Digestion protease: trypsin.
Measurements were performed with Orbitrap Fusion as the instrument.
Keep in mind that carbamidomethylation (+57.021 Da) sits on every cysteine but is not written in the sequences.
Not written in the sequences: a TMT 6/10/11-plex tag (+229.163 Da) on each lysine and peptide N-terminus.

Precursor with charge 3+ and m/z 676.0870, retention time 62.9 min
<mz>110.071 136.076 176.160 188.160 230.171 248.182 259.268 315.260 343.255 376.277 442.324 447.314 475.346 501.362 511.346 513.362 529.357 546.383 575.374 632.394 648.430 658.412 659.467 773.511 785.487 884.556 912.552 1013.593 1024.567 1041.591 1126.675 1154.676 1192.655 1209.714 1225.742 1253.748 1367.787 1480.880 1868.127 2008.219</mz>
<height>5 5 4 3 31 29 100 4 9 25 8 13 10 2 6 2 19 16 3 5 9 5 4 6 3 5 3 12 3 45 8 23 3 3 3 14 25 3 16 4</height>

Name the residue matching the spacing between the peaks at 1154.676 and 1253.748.
Difference 99.072, in line with valine (V) (residue mass 99.068).

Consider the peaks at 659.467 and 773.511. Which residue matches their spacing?
With a residue mass of 114.043, asparagine (N) matches the gap of 114.044.

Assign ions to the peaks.
whole tag (230.171) | y1+ (376.277) | y2+ (475.346) | y3-NH3+ (529.357) | y3+ (546.383) | y4+ (659.467) | y5+ (773.511) | a6+ (884.556) | b6+ (912.552) | a7+ (1013.593) | b7-NH3+ (1024.567) | b7+ (1041.591) | a8+ (1126.675) | b8+ (1154.676) | a9+ (1225.742) | b9+ (1253.748) | b10+ (1367.787) | b11+ (1480.880)

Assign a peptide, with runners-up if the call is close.
TRPQTVEIVNIAVK
Reliability: 99%

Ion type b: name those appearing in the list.
b6, b7, b8, b9, b10 and b11.